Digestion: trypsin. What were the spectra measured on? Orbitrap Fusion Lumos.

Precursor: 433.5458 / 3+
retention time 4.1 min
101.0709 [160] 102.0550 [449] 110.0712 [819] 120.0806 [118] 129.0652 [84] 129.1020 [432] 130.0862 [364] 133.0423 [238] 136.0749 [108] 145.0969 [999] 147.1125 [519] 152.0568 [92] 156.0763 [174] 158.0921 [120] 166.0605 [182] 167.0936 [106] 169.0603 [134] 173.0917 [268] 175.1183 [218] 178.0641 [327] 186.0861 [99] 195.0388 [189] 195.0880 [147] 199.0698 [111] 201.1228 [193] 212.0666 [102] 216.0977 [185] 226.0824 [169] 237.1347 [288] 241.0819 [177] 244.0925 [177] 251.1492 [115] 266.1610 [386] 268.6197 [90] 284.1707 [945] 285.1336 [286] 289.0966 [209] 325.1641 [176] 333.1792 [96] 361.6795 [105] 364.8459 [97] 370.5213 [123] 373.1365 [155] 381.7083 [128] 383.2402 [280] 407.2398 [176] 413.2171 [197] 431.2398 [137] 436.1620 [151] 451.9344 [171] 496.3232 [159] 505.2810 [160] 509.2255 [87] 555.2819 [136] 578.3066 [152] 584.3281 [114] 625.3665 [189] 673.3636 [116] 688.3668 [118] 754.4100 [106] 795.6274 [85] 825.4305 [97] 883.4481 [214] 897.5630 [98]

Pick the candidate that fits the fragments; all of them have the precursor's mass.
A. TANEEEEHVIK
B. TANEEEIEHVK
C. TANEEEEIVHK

TANEEEEIVHK, option C.

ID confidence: 99%
Peak labels: 145.10: a2 | 284.17: y2 | 110.07: immonium H | 147.11: y1 | 102.06: immonium E | 129.10: y1-H2O | 266.16: y2-H2O | 130.09: y1-NH3 | 383.24: y3 | 173.09: b2 | 883.45: y7 | 625.37: y5 | 496.32: y4 | 373.14: int(NEE) | 754.41: y6